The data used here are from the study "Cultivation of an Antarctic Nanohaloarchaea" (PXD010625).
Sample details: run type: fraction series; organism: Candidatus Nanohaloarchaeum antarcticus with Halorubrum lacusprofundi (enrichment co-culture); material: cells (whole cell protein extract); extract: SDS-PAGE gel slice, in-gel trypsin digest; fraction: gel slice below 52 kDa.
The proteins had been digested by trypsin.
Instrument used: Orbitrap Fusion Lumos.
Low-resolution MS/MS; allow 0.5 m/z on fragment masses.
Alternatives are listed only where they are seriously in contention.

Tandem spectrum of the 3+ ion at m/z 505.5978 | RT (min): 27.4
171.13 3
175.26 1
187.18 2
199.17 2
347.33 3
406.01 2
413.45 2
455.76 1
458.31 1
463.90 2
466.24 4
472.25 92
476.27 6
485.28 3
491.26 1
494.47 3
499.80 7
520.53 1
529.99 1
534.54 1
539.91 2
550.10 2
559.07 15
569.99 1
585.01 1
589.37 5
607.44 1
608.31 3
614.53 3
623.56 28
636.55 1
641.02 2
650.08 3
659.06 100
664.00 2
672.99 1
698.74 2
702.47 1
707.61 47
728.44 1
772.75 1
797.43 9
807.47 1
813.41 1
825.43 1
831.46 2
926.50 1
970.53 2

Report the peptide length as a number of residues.
A total of 13 residues.

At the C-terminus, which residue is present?
Arginine, written R.

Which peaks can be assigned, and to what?
y(3) +TAR 347.33; y(4) +E 476.27; y(5) +L 589.37; y(8)++ +REL 494.47; y(9)++ +E 559.07; y(10)++ +E 623.56; y(11)++ +A 659.06; y(12)++ +P 707.61; y(12)+++ 472.25; b(2) +TP 199.17; y(8)-H2O++ 485.28; y(10)-H2O++ 614.53; y(11)-H2O++ 650.08; a(2) 171.13; parent-H2O+++ 499.80

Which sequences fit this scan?
1. TPAEERELLETAR (confidence 0.99)